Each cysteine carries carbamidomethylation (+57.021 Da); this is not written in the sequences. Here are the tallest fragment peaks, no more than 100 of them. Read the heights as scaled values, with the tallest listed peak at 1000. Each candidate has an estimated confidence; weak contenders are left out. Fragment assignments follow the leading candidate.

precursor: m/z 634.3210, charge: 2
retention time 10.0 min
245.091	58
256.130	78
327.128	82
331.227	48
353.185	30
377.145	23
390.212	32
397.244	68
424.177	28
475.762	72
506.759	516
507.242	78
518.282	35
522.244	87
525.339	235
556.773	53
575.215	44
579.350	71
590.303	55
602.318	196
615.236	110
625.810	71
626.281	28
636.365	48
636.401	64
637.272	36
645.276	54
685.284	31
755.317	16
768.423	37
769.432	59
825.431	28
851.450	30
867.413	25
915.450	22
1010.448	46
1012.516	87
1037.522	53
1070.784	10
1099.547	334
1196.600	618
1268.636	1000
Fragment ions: 525.339 [y5], 768.423 [y7], 915.450 [y8], 1012.516 [y9], 506.759 [y9^2], 1099.547 [y10], 1196.600 [y11], 256.130 [b3], 353.185 [b4], 615.236 [b6], 636.365 [y6-NH3], 625.810 [parent-NH3^2]
Interpretation: APSPM(+15.99)DQPPAIK - firm, 99%
Elemental formula: C55H90N14O18S
Precursor error: -0.3 ppm
Source protein: Uncharacterized protein YPR063C (YPR063C, Q12160)
Position in protein: 79-90
Residues whose order the peaks leave open: P8-K12

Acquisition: The sample was prepared from Saccharomyces cerevisiae. Conditions of this sample: strain: BY4741; material: isolated vacuoles; genotype: wild type; time: stationary phase. Digestion enzyme: trypsin. Run on timsTOF Pro.